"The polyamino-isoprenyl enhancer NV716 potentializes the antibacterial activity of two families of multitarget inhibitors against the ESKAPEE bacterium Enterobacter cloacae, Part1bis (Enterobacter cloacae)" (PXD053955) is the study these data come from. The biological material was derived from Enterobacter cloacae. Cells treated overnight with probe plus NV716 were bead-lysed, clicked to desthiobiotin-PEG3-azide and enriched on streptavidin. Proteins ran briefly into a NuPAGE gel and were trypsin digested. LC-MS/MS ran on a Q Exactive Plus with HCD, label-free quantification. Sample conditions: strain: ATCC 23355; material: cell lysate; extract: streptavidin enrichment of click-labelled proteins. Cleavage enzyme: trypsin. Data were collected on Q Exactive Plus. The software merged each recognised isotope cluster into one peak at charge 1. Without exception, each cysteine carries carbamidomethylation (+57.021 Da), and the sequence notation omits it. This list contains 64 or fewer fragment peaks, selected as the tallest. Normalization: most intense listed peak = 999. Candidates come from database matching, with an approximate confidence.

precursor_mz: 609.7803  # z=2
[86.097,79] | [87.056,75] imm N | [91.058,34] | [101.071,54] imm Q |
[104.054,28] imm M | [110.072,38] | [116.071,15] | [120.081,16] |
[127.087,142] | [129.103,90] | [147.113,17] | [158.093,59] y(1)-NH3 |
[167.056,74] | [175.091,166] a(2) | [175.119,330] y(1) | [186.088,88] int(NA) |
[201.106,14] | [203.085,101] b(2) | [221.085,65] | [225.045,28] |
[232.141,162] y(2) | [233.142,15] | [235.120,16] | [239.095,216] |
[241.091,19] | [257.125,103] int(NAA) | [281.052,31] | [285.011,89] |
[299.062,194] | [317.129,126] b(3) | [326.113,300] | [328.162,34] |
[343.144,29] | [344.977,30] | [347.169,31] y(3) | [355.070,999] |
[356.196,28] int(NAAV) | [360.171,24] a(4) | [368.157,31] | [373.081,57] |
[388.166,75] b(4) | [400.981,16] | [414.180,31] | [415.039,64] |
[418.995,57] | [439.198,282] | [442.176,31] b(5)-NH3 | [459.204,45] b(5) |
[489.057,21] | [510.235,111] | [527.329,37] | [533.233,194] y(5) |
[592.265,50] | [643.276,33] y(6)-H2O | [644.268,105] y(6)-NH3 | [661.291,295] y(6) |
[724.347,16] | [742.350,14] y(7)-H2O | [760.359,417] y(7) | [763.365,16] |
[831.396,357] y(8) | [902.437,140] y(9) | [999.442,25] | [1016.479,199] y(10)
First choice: AMNAAVQGEDGR
Est. probability: 99%
Chemical formula: C47H79N17O19S
Theoretical neutral mass: 1217.5459 Da
Precursor error: +0.1 ppm
Matched intensity: 49%
From protein: Proline--tRNA ligase (proS, A0ABD0BY45)
Species: Enterobacter cloacae
Precursor neutral mass: 1217.546 Da
Order taken from the database: A1-M2, G8-E9